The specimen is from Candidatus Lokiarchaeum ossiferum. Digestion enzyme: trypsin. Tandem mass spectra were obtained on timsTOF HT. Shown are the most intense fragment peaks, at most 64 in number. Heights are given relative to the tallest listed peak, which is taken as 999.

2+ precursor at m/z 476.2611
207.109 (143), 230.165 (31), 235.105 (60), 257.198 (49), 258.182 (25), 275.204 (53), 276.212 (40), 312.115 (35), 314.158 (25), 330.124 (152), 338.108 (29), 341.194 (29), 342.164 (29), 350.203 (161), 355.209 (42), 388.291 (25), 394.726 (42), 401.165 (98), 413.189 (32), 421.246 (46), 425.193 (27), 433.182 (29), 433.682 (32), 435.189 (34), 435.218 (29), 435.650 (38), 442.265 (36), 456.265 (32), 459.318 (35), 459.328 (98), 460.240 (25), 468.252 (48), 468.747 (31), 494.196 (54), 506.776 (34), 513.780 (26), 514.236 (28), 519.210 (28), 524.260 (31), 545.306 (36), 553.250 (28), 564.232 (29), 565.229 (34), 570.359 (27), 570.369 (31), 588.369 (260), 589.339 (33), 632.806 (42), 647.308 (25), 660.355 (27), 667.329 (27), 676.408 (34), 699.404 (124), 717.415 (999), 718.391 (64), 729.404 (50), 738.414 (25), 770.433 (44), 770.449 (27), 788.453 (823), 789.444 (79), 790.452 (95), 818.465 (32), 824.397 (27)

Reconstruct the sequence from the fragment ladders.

Precursor neutral mass is 950.508 Da (m/z 476.2611, charge state 2+).

Stepping through the y ions from the C-terminus, beginning from water plus a proton (19.018):
y2 275.204: +256.186 = perhaps K + K
y3 388.291: +113.087 = L/I
y4 459.328: +71.037 = A
y5 588.369: +129.041 = E
y6 717.415: +129.046 = E
y7 788.453: +71.038 = A
Step from the final y ion to the whole peptide (MH+): 163.06 = Y

b-ion series, N-terminus onward, starting at 1.007 (a proton):
b2 235.105: +234.098 = perhaps A + Y, or F + S, or H + P (order unknown)
b(n) 564.232: +329.127 = a stretch of undetermined residues
From the final b ion to the whole peptide (MH+ minus water): 369.27 = a stretch of undetermined residues

That gives YAEEAL[256.186 Da]; these steps do not settle the rest. I and L are not distinguished.

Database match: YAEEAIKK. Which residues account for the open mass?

256.186: KK, 256.190 by calculation
Whole peptide: calculated 950.507 Da, measured 950.508.

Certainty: 0.99
Fragment matches:
207.109,a2
230.165,y4²⁺
235.105,b2
257.198,y2-H2O
258.182,y2-NH3
275.204,y2
350.203,y6-H2O²⁺
388.291,y3
394.726,y7²⁺
401.165,internal AEEA
442.265,internal EAIK
459.328,y4
564.232,b5
570.359,y5-H2O
588.369,y5
699.404,y6-H2O
717.415,y6
770.433,y7-H2O
788.453,y7